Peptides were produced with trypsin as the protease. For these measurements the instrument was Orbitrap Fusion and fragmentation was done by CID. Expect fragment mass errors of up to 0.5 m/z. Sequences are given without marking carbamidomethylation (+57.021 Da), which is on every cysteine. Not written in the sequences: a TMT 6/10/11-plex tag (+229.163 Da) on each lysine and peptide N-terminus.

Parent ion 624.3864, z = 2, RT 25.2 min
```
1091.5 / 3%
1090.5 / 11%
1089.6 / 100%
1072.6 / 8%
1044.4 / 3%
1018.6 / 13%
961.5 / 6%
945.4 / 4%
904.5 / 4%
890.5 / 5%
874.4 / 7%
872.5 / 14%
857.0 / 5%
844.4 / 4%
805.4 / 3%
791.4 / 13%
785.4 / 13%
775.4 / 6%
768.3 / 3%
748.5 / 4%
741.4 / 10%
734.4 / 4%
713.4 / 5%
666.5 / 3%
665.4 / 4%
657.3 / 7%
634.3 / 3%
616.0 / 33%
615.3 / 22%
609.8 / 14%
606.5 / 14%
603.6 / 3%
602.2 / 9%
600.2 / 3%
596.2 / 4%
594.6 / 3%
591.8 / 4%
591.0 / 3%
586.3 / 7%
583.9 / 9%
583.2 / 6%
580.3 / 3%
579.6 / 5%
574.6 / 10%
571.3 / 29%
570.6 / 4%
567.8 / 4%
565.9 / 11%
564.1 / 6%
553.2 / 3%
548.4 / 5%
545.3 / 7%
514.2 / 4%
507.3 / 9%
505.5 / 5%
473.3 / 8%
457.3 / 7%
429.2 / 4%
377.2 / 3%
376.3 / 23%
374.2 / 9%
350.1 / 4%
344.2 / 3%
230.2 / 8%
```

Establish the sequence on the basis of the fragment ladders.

At charge 2+, a precursor m/z of 624.3864 gives a neutral mass of 1246.758 Da.

y ladder (C-terminus first), start = water + proton (19.018):
y1 376.3: +357.3 = K(+229.16)
y2 507.3: +131.0 = M
y4 734.4: +227.1 = a gap, perhaps A + R, or L/I + N, or Q + V
y5 791.4: +57.0 = G
y6 904.5: +113.1 = L/I
y7 961.5: +57.0 = G
Spacing between the final y ion and MH+: 286.3 = G with the terminal +229.16

With a proton (1.007) as the starting point, the b ladder from the N-terminus reads:
b 344.2: +343.2 = maybe N, or G + G, after taking off the terminal +229.16
b 457.3: +113.1 = L/I
b 514.2: +56.9 = G
b 741.4: +227.2 = a gap, perhaps A + R, or L/I + N, or Q + V
b 872.5: +131.1 = M
Last b -> MH+ - H2O (whole peptide): 357.3 = K(+229.16)

Sequence with mass gaps: GGLG{227.2}MK. L stands for leucine or isoleucine, which have the same mass.

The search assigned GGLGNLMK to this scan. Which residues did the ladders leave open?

NL weighs 227.127, for the gap of 227.2.
The whole peptide comes to 1246.747 Da, against 1246.758 measured.

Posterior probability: 98%
Identified fragments: y1 at 376.3 | y2 at 507.3 | y4 at 734.4 | y5 at 791.4 | y6 at 904.5 | y7 at 961.5 | b2 at 344.2 | b3 at 457.3 | b4 at 514.2 | b6 at 741.4 | b7 at 872.5 | a3 at 429.2 | a7 at 844.4 | parent-H2O(2+) at 615.3 | y1+i at 377.2